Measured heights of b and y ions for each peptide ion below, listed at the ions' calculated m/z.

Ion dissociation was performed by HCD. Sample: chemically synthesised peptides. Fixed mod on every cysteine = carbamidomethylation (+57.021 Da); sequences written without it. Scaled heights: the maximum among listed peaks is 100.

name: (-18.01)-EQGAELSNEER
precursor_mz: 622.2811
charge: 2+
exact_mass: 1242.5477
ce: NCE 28
peakList:
  - [175.119, 8, "y1"]
  - [240.098, 15, "b2"]
  - [297.119, 80, "b3"]
  - [304.162, 12, "y2"]
  - [368.156, 50, "b4"]
  - [433.204, 7, "y3"]
  - [438.707, 2, "y7^2"]
  - [497.199, 29, "b5"]
  - [502.736, 2, "y9^2"]
  - [547.247, 21, "y4"]
  - [610.283, 4, "b6"]
  - [634.279, 100, "y5"]
  - [697.315, 2, "b7"]
  - [747.363, 76, "y6"]
  - [876.406, 47, "y7"]
  - [940.401, 2, "b9"]
  - [947.443, 4, "y8"]
  - [1004.464, 12, "y9"]

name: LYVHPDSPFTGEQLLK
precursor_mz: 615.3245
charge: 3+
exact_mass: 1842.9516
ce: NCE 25
peakList:
  - [147.113, 13, "y1"]
  - [260.197, 8, "y2"]
  - [277.155, 15, "b2"]
  - [344.205, 2, "y6^2"]
  - [373.281, 5, "y3"]
  - [376.223, 2, "b3"]
  - [394.729, 30, "y7^2"]
  - [406.701, 7, "b7^2"]
  - [455.227, 40, "b8^2"]
  - [501.340, 7, "y4"]
  - [513.282, 14, "b4"]
  - [516.790, 19, "y9^2"]
  - [528.761, 7, "b9^2"]
  - [560.306, 2, "y10^2"]
  - [579.285, 14, "b10^2"]
  - [607.796, 2, "b11^2"]
  - [630.382, 12, "y5"]
  - [666.346, 7, "y12^2"]
  - [672.317, 2, "b12^2"]
  - [687.404, 79, "y6"]
  - [725.362, 4, "b6"]
  - [734.875, 3, "y13^2"]
  - [736.346, 6, "b13^2"]
  - [784.409, 18, "y14^2"]
  - [788.451, 100, "y7"]
  - [792.888, 4, "b14^2"]
  - [812.394, 48, "b7"]
  - [865.941, 12, "y15^2"]
  - [909.446, 1, "b8"]
  - [935.520, 15, "y8"]
  - [1032.572, 2, "y9"]
  - [1056.515, 26, "b9"]
  - [1119.604, 1, "y10"]
  - [1157.563, 2, "b10"]
  - [1331.684, 5, "y12"]

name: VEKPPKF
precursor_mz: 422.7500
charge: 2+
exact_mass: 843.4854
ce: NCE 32
peakList:
  - [166.086, 13, "y1"]
  - [229.118, 10, "b2"]
  - [294.181, 6, "y2"]
  - [308.694, 3, "y5^2"]
  - [373.216, 1, "y6^2"]
  - [391.234, 16, "y3"]
  - [454.266, 2, "b4"]
  - [488.287, 100, "y4"]
  - [616.382, 25, "y5"]
  - [745.424, 16, "y6"]

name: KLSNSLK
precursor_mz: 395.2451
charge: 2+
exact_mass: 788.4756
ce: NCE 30
peakList:
  - [147.113, 41, "y1"]
  - [242.186, 7, "b2"]
  - [260.197, 13, "y2"]
  - [329.218, 3, "b3"]
  - [347.229, 9, "y3"]
  - [443.261, 3, "b4"]
  - [461.272, 7, "y4"]
  - [530.293, 12, "b5"]
  - [548.304, 91, "y5"]
  - [643.377, 12, "b6"]
  - [661.388, 100, "y6"]

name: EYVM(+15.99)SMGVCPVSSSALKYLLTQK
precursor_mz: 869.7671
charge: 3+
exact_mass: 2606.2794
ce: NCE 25
peakList:
  - [147.113, 2, "y1"]
  - [275.171, 2, "y2"]
  - [293.113, 24, "b2"]
  - [376.219, 3, "y3"]
  - [392.182, 11, "b3"]
  - [489.303, 3, "y4"]
  - [539.217, 6, "b4"]
  - [582.853, 1, "y10^2"]
  - [626.249, 4, "b5"]
  - [626.369, 1, "y11^2"]
  - [669.885, 5, "y12^2"]
  - [757.290, 5, "b6"]
  - [765.451, 2, "y6"]
  - [767.946, 21, "y14^2"]
  - [814.311, 1, "b7"]
  - [847.961, 55, "y15^2"]
  - [893.545, 1, "y7"]
  - [897.495, 14, "y16^2"]
  - [913.379, 3, "b8"]
  - [926.006, 100, "y17^2"]
  - [991.526, 33, "y18^2"]
  - [1035.042, 62, "y19^2"]
  - [1108.560, 37, "y20^2"]
  - [1158.094, 8, "y21^2"]
  - [1251.731, 2, "y11"]
  - [1338.763, 3, "y12"]
  - [1534.884, 3, "y14"]
  - [1694.915, 1, "y15"]

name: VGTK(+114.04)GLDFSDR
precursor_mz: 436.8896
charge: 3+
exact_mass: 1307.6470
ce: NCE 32
peakList:
  - [157.097, 12, "b2"]
  - [175.119, 44, "y1"]
  - [258.145, 6, "b3"]
  - [262.627, 7, "y4^2"]
  - [279.156, 2, "b5^2"]
  - [290.146, 17, "y2"]
  - [377.178, 99, "y3"]
  - [500.283, 4, "b4"]
  - [510.261, 3, "b9^2"]
  - [524.246, 97, "y4"]
  - [526.262, 9, "y8^2"]
  - [557.304, 10, "b5"]
  - [567.775, 6, "b10^2"]
  - [576.786, 4, "y9^2"]
  - [639.273, 100, "y5"]
  - [670.388, 5, "b6"]
  - [752.357, 11, "y6"]
  - [785.415, 6, "b7"]
  - [809.379, 53, "y7"]
  - [1051.517, 3, "y8"]

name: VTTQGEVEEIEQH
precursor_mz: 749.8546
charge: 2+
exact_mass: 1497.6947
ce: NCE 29
peakList:
  - [156.077, 95, "y1"]
  - [201.123, 45, "b2"]
  - [284.135, 17, "y2"]
  - [302.171, 3, "b3"]
  - [413.178, 47, "y3"]
  - [430.230, 5, "b4"]
  - [487.251, 4, "b5"]
  - [526.262, 27, "y4"]
  - [599.273, 13, "y10^2"]
  - [616.294, 8, "b6"]
  - [649.797, 14, "y11^2"]
  - [655.305, 28, "y5"]
  - [784.347, 52, "y6"]
  - [883.416, 49, "y7"]
  - [1012.458, 14, "y8"]
  - [1069.480, 100, "y9"]
  - [1197.538, 11, "y10"]
  - [1298.586, 18, "y11"]

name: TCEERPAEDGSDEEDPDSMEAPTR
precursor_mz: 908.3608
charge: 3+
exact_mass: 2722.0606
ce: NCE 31
peakList:
  - [175.119, 7, "y1"]
  - [262.086, 15, "b2"]
  - [276.167, 1, "y2"]
  - [373.219, 33, "y3"]
  - [391.128, 4, "b3"]
  - [444.257, 35, "y4"]
  - [487.206, 1, "b8^2"]
  - [502.229, 26, "y9^2"]
  - [520.171, 2, "b4"]
  - [544.719, 2, "b9^2"]
  - [559.743, 2, "y10^2"]
  - [573.299, 25, "y5"]
  - [616.746, 1, "b11^2"]
  - [674.260, 7, "b12^2"]
  - [676.272, 20, "b5"]
  - [704.340, 17, "y6"]
  - [738.781, 5, "b13^2"]
  - [791.372, 43, "y7"]
  - [803.302, 2, "b14^2"]
  - [844.362, 7, "b7"]
  - [860.816, 2, "b15^2"]
  - [906.399, 21, "y8"]
  - [973.404, 15, "b8"]
  - [1003.451, 100, "y9"]
  - [1024.405, 1, "y19^2"]
  - [1088.431, 18, "b9"]
  - [1102.456, 1, "y20^2"]
  - [1118.478, 23, "y10"]
  - [1145.453, 6, "b10"]
  - [1166.977, 1, "y21^2"]
  - [1231.498, 3, "y22^2"]
  - [1232.485, 9, "b11"]
  - [1247.521, 11, "y11"]
  - [1347.512, 13, "b12"]
  - [1376.563, 3, "y12"]
  - [1476.554, 6, "b13"]
  - [1491.590, 2, "y13"]
  - [1578.622, 1, "y14"]
  - [1605.597, 5, "b14"]
  - [1635.644, 1, "y15"]
  - [1720.624, 13, "b15"]

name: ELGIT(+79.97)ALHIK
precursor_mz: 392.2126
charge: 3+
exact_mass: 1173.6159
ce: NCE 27
peakList:
  - [147.113, 77, "y1"]
  - [243.134, 11, "b2"]
  - [260.197, 63, "y2"]
  - [291.192, 18, "y5^2"]
  - [397.256, 73, "y3"]
  - [466.752, 63, "y8^2"]
  - [510.340, 100, "y4"]
  - [581.377, 87, "y5"]
  - [762.391, 38, "y6"]

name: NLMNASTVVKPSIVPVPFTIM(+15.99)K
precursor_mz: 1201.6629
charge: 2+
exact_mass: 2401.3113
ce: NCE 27
peakList:
  - [294.148, 25, "y2"]
  - [508.280, 8, "y4"]
  - [544.255, 25, "b5"]
  - [752.401, 100, "y6"]
  - [831.403, 25, "b8"]
  - [930.471, 25, "b9"]
  - [948.522, 50, "y8"]
  - [1022.579, 8, "y19^2"]
  - [1047.591, 17, "y9"]
  - [1088.099, 17, "y20^2"]
  - [1344.760, 100, "y12"]
  - [1454.804, 42, "b14"]
  - [1472.854, 33, "y13"]
  - [1571.923, 25, "y14"]
  - [1650.925, 50, "b16"]

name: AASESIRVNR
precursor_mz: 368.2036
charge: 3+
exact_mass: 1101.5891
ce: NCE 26
peakList:
  - [143.081, 7, "b2"]
  - [175.119, 3, "y1"]
  - [372.727, 12, "y6^2"]
  - [388.230, 1, "y3"]
  - [437.249, 6, "y7^2"]
  - [480.765, 100, "y8^2"]
  - [516.283, 41, "y9^2"]

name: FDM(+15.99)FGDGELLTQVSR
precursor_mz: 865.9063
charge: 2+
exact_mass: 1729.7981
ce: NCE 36
peakList:
  - [175.119, 27, "y1"]
  - [262.151, 33, "y2"]
  - [263.103, 36, "b2"]
  - [361.219, 22, "y3"]
  - [410.138, 56, "b3"]
  - [489.278, 26, "y4"]
  - [557.206, 1, "b4"]
  - [590.326, 63, "y5"]
  - [614.228, 1, "b5"]
  - [703.410, 52, "y6"]
  - [729.255, 1, "b6"]
  - [816.494, 57, "y7"]
  - [915.319, 1, "b8"]
  - [945.536, 16, "y8"]
  - [1002.558, 100, "y9"]
  - [1117.585, 35, "y10"]
  - [1174.606, 93, "y11"]
  - [1321.675, 53, "y12"]

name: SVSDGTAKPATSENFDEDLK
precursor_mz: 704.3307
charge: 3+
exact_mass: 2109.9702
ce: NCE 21
peakList:
  - [147.113, 1, "y1"]
  - [187.108, 37, "b2"]
  - [260.197, 4, "y2"]
  - [274.140, 6, "b3"]
  - [389.167, 3, "b4"]
  - [440.706, 1, "y7^2"]
  - [504.266, 1, "y4"]
  - [548.743, 2, "y9^2"]
  - [599.267, 1, "y10^2"]
  - [616.294, 2, "b13^2"]
  - [618.273, 1, "b7"]
  - [619.293, 5, "y5"]
  - [673.315, 2, "b14^2"]
  - [683.312, 5, "y12^2"]
  - [746.368, 1, "b8"]
  - [746.849, 1, "b15^2"]
  - [747.360, 5, "y13^2"]
  - [766.362, 4, "y6"]
  - [782.878, 7, "y14^2"]
  - [833.402, 3, "y15^2"]
  - [861.913, 14, "y16^2"]
  - [880.405, 7, "y7"]
  - [919.426, 13, "y17^2"]
  - [962.942, 100, "y18^2"]
  - [1009.447, 2, "y8"]
  - [1015.505, 1, "b11"]
  - [1096.479, 2, "y9"]
  - [1365.617, 2, "y12"]